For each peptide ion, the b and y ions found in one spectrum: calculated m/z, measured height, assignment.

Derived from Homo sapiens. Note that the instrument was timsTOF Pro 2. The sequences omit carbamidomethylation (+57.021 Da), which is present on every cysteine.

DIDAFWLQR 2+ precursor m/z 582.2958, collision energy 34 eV
229.118 (I=19) "b2"
303.178 (I=12) "y2"
344.145 (I=76) "b3"
415.182 (I=10) "b4"
416.262 (I=42) "y3"
562.251 (I=11) "b5"
602.341 (I=69) "y4"
748.330 (I=13) "b6"
749.409 (I=100) "y5"
820.446 (I=68) "y6"
861.414 (I=7) "b7"
935.473 (I=95) "y7"

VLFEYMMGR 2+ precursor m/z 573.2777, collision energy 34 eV
363.181 (I=52) "y3"
489.271 (I=42) "b4"
494.221 (I=59) "y4"
657.285 (I=90) "y5"
786.327 (I=88) "y6"
933.396 (I=100) "y7"
1046.480 (I=6) "y8"

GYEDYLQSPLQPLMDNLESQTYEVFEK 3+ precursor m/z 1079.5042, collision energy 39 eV
423.224 (I=26) "y3"
465.162 (I=36) "b4"
522.292 (I=29) "y4"
628.225 (I=14) "b5"
651.335 (I=63) "y5"
741.309 (I=33) "b6"
814.398 (I=40) "y6"
866.890 (I=38) "y14++"
869.368 (I=55) "b7"
915.446 (I=42) "y7"
956.400 (I=81) "b8"
971.959 (I=100) "y16++"
1035.988 (I=42) "y17++"
1043.504 (I=15) "y8"
1092.530 (I=14) "y18++"
1130.536 (I=43) "y9"
1141.057 (I=47) "y19++"
1166.536 (I=27) "b10"
1184.573 (I=17) "y20++"
1248.602 (I=49) "y21++"
1259.579 (I=23) "y10"
1294.595 (I=24) "b11"